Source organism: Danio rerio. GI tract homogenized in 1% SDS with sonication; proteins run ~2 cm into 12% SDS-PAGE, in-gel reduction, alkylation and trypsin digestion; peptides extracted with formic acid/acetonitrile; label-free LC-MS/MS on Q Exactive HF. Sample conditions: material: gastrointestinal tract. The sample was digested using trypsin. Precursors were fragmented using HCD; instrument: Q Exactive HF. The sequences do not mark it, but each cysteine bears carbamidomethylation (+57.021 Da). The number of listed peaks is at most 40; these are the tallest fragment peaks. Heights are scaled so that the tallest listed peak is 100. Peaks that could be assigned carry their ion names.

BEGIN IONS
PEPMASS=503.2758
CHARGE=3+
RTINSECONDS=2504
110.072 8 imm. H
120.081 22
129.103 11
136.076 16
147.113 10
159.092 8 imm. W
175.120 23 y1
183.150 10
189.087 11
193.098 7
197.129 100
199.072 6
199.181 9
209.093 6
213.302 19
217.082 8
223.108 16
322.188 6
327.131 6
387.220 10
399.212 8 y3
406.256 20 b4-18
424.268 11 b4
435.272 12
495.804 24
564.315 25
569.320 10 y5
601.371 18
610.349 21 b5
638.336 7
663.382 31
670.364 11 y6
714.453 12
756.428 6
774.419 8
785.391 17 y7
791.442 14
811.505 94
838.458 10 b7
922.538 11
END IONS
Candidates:
- RPGIWIDTGIHSR [0.50]
- RPGIWIDTGLHSR [0.50]
Leucine and isoleucine cannot be told apart here.